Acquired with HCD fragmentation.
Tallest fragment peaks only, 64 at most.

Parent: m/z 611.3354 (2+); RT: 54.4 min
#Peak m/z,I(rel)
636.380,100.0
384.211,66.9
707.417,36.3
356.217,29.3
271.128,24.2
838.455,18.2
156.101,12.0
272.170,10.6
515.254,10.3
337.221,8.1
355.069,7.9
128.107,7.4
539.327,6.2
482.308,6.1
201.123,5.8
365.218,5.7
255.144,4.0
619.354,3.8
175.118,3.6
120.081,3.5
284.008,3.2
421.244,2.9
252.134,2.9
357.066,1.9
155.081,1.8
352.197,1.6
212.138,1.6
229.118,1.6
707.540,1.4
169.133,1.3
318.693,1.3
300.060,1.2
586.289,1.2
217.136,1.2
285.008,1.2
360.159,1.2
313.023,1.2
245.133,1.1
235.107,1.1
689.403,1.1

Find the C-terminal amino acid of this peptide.
It is arginine (R).

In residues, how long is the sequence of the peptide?
Residues: 11.

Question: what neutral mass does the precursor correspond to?
The neutral mass is 1220.656 Da, from (m/z − 1.00728) × 2.

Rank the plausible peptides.
(+42.01)-LDLMAPGPLPR (high, 99%)

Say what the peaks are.
mz,ion
128.107,a1
155.081,internal PG
156.101,b1
175.118,y1
201.123,internal DL-28
217.136,internal LM-28
229.118,internal DL
245.133,internal LM
252.134,internal PGP
255.144,y2-17
271.128,b2
272.170,y2
318.693,y6^2
356.217,a3
360.159,internal DLM
365.218,internal PGPL
384.211,b3
482.308,y4
515.254,b4
539.327,y5
586.289,b5
619.354,y6-17
636.380,y6
707.417,y7
838.455,y8

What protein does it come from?
Tripartite motif-containing protein 16 (TRIM16, O95361), residues 4 to 14.

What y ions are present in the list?
y1, y2, y4, y5, y6, y7 and y8.

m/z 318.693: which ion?
m/z 318.693 is y6^2: the last 6 residues (PGPLPR), charge 2+.